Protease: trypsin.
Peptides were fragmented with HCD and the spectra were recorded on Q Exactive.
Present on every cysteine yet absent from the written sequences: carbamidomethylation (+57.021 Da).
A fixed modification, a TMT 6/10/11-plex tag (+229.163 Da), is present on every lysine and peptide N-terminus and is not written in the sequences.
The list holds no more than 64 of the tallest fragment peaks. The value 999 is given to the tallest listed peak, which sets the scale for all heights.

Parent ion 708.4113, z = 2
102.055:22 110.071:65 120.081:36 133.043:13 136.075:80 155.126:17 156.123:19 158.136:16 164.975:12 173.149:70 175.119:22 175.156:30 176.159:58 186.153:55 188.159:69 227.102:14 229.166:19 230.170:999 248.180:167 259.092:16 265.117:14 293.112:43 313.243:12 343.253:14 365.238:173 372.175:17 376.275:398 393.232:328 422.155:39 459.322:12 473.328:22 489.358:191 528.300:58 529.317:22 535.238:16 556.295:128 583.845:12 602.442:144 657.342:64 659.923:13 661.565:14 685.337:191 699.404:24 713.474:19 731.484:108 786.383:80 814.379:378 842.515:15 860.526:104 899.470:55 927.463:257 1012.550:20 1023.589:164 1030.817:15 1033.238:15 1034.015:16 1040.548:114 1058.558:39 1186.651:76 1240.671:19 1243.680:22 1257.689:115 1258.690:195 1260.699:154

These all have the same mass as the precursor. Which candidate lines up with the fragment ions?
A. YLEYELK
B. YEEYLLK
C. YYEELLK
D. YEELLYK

The answer is C, YYEELLK. The b and y ions that match come to 6 for A, 8 for B, 12 for C and 4 for D.

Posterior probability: 99%
Ion assignments: cleaved tag 230.170 | y1 376.275 | b4 814.379 | b1 393.232 | b5 927.463 | b3 685.337 | y2 489.358 | a1 365.238 | y6 1023.589 | y3 602.442 | b2 556.295 | b6 1040.548 | y4 731.484 | y5 860.526 | a4 786.383 | immonium Y 136.075 | a3 657.342 | a2 528.300 | a5 899.470 | int(YE) 293.112 | int(YEE) 422.155 | p-H2O++ 699.404 | immonium E 102.055 | a6 1012.550 | y4-H2O 713.474 | int(EEL) 372.175 | int(EE) 259.092 | int(YEEL) 535.238 | y5-H2O 842.515 | int(YE-CO) 265.117